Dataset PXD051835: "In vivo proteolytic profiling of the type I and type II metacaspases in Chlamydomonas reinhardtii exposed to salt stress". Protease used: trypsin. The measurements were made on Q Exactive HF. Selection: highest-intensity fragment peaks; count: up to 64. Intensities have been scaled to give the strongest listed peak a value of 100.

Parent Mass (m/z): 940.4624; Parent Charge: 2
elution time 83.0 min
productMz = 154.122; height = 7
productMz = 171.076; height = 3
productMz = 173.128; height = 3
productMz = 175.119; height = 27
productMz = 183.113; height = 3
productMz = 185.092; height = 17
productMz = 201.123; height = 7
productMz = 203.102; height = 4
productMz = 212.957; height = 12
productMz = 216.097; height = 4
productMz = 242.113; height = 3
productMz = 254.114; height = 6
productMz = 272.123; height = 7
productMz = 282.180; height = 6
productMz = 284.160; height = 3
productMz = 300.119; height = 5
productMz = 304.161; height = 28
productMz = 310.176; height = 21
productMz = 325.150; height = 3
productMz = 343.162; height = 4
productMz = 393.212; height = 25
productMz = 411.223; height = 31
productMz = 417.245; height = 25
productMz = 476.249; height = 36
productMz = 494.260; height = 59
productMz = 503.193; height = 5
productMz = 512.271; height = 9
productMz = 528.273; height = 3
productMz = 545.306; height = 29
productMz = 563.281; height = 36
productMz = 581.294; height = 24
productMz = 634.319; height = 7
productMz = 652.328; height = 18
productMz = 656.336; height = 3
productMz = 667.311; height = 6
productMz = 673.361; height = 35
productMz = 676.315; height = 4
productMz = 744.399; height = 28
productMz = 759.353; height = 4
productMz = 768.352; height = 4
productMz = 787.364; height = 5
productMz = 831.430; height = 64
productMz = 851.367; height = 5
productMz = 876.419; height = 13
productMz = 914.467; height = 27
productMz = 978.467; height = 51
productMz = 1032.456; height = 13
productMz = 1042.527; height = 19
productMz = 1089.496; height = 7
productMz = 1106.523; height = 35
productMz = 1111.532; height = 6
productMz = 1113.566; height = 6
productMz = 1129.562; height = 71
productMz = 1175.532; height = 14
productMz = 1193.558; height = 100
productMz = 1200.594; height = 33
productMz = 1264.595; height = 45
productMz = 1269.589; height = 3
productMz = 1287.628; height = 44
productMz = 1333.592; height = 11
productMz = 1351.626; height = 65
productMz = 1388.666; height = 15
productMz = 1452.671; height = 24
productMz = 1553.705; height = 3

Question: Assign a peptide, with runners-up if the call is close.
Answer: QVVTTSASQM[+15.9949]SAQQLER - 0.99

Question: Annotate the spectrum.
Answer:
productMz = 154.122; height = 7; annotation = ?
productMz = 171.076; height = 3; annotation = ?
productMz = 173.128; height = 3; annotation = internal VT-CO
productMz = 175.119; height = 27; annotation = y1
productMz = 183.113; height = 3; annotation = internal VT-H2O
productMz = 185.092; height = 17; annotation = internal TT-H2O
productMz = 201.123; height = 7; annotation = internal VT
productMz = 203.102; height = 4; annotation = internal TT
productMz = 212.957; height = 12; annotation = ?
productMz = 216.097; height = 4; annotation = internal SQ
productMz = 242.113; height = 3; annotation = ?
productMz = 254.114; height = 6; annotation = ?
productMz = 272.123; height = 7; annotation = ?
productMz = 282.180; height = 6; annotation = ?
productMz = 284.160; height = 3; annotation = ?
productMz = 300.119; height = 5; annotation = ?
productMz = 304.161; height = 28; annotation = y2
productMz = 310.176; height = 21; annotation = b3-NH3
productMz = 325.150; height = 3; annotation = ?
productMz = 343.162; height = 4; annotation = ?
productMz = 393.212; height = 25; annotation = ?
productMz = 411.223; height = 31; annotation = b4-NH3
productMz = 417.245; height = 25; annotation = y3
productMz = 476.249; height = 36; annotation = ?
productMz = 494.260; height = 59; annotation = ?
productMz = 503.193; height = 5; annotation = ?
productMz = 512.271; height = 9; annotation = b5-NH3
productMz = 528.273; height = 3; annotation = y4-NH3
productMz = 545.306; height = 29; annotation = y4
productMz = 563.281; height = 36; annotation = ?
productMz = 581.294; height = 24; annotation = ?
productMz = 634.319; height = 7; annotation = ?
productMz = 652.328; height = 18; annotation = ?
productMz = 656.336; height = 3; annotation = y5-NH3
productMz = 667.311; height = 6; annotation = y12-H2O++
productMz = 673.361; height = 35; annotation = y5
productMz = 676.315; height = 4; annotation = y12++
productMz = 744.399; height = 28; annotation = y6
productMz = 759.353; height = 4; annotation = ?
productMz = 768.352; height = 4; annotation = y14-H2O++
productMz = 787.364; height = 5; annotation = ?
productMz = 831.430; height = 64; annotation = y7
productMz = 851.367; height = 5; annotation = ?
productMz = 876.419; height = 13; annotation = ?
productMz = 914.467; height = 27; annotation = y8-CH4SO
productMz = 978.467; height = 51; annotation = y8
productMz = 1032.456; height = 13; annotation = b10-NH3
productMz = 1042.527; height = 19; annotation = y9-CH4SO
productMz = 1089.496; height = 7; annotation = y9-NH3
productMz = 1106.523; height = 35; annotation = y9
productMz = 1111.532; height = 6; annotation = ?
productMz = 1113.566; height = 6; annotation = ?
productMz = 1129.562; height = 71; annotation = y10-CH4SO
productMz = 1175.532; height = 14; annotation = ?
productMz = 1193.558; height = 100; annotation = y10
productMz = 1200.594; height = 33; annotation = y11-CH4SO
productMz = 1264.595; height = 45; annotation = y11
productMz = 1269.589; height = 3; annotation = ?
productMz = 1287.628; height = 44; annotation = y12-CH4SO
productMz = 1333.592; height = 11; annotation = ?
productMz = 1351.626; height = 65; annotation = y12
productMz = 1388.666; height = 15; annotation = y13-CH4SO
productMz = 1452.671; height = 24; annotation = y13
productMz = 1553.705; height = 3; annotation = ?

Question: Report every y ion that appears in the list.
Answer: y1, y2, y3, y4, y5, y6, y7, y8, y9, y10, y11, y12 and y13.